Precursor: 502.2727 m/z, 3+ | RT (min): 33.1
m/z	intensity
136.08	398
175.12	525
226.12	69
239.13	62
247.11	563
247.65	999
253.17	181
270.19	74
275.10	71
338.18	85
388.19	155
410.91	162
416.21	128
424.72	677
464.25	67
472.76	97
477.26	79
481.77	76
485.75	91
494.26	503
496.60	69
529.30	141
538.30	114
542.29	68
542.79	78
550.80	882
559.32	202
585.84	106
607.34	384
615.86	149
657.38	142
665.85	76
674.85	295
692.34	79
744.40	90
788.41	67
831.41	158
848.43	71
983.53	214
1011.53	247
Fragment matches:
* 136.08 = imm. Y
* 175.12 = y1
* 226.12 = int PQ
* 239.13 = y3-NH3^2
* 247.11 = a2
* 247.65 = y3^2
* 270.19 = int LR
* 275.10 = b2
* 388.19 = b3
* 410.91 = y9^3
* 416.21 = y6-NH3^2
* 424.72 = y6^2
* 477.26 = y3-NH3
* 494.26 = y7-NH3^2
* 496.60 = prec-NH3^3
* 550.80 = y8-NH3^2
* 559.32 = y8^2
* 607.34 = y9-NH3^2
* 615.86 = y9^2
* 657.38 = b5
* 665.85 = b10^2
* 831.41 = y6-NH3
* 848.43 = y6
* 983.53 = a8
* 1011.53 = b8
Putative peptide: [Gln->pyro-Glu]-QYLLRPQEYRR [99%]
PTMs: cyclisation to pyroglutamate on the N-terminus | Chemical formula: C68H105N21O18 | Bond coverage: 5 of 10 | Organism: Homo sapiens | Measured neutral mass: 1503.796 Da

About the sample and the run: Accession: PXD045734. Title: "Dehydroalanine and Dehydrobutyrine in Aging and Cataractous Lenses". The sample comes from Homo sapiens. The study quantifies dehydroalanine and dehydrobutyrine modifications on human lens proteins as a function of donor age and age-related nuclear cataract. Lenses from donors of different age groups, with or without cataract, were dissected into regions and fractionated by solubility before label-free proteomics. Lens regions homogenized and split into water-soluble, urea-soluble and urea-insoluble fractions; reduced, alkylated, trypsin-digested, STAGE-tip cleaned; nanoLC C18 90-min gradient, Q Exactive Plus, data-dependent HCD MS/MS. Sample details: material: lens fiber cells; extract: urea-insoluble fraction. The protease here was trypsin. Precursor fragmentation: HCD.